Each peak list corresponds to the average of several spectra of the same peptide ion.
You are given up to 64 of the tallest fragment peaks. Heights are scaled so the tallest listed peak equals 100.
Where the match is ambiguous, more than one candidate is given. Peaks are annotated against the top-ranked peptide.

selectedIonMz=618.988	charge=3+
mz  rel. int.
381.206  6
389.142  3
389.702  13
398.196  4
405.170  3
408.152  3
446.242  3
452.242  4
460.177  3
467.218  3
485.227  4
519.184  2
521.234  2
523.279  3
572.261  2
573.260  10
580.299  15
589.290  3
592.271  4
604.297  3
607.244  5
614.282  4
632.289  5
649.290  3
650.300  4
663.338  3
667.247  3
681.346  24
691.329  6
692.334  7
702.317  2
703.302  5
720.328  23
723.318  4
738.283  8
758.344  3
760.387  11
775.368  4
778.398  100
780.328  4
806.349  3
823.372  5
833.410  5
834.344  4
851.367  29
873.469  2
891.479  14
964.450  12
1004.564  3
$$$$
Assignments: [(778.398, "y8"), (851.367, "b7"), (681.346, "y7"), (720.328, "b6"), (580.299, "y6"), (891.479, "y9"), (389.702, "y8++"), (964.450, "b8"), (760.387, "y8-H2O"), (573.260, "b5"), (692.334, "a6"), (381.206, "y3"), (703.302, "b6-NH3"), (823.372, "a7"), (834.344, "b7-NH3"), (485.227, "int. PTGAAS"), (452.242, "y4"), (398.196, "int. PTGAA"), (446.242, "y9++"), (1004.564, "y10"), (405.170, "int. QEF"), (663.338, "y7-H2O"), (460.177, "int. AMQE"), (389.142, "int. MQE"), (523.279, "y5"), (408.152, "int. EFM"), (702.317, "b6-H2O"), (521.234, "int. EFMI"), (873.469, "y9-H2O")]
Call: LAMQEFMILPTGAASFK - secure
PTMs: none
Matched intensity: 81%
Protein's organism: Zea mays
Order taken from the database: L1-E5, S15-K17

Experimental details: The sample under study is from Zea mays. Fragmented using CID.